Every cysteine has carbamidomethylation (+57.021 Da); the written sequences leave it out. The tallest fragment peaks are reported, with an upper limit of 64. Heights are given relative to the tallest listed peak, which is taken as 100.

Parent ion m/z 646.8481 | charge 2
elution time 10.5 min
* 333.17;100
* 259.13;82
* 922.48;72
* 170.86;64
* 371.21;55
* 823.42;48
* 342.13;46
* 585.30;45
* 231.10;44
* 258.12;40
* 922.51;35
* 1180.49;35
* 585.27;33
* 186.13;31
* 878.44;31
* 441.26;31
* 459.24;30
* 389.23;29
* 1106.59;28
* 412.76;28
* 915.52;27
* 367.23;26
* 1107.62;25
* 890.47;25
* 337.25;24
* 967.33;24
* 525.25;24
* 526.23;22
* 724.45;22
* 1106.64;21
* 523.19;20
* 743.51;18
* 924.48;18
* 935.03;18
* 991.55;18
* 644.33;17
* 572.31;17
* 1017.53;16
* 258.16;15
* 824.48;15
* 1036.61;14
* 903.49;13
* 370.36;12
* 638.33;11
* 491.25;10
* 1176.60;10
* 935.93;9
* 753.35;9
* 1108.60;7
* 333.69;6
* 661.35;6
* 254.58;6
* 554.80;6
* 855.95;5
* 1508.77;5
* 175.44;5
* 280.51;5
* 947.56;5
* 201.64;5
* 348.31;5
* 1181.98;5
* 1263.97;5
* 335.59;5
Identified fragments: y3 +EGK at 333.17, y7 at 823.42, y8 +V at 922.48, y10 +AI at 1106.59, b2 +WA at 258.12, b3 +I at 371.21, precursor-NH3^2 at 638.33
First choice: WAIVTEFIEGK, probability 0.90
Modified residues: none
Precursor mass error: +0.3 ppm
Matched intensity: 24%
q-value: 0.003
Species: Acetivibrio thermocellus

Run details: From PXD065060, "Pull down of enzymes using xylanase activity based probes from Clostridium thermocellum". The sample analysed here came from Acetivibrio thermocellus DSM 2360. Recorded for this sample: strain: DSM 2360; material: secretome; medium: MTC medium with cellobiose. Enzyme used for proteolysis: trypsin. Instrument = timsTOF HT.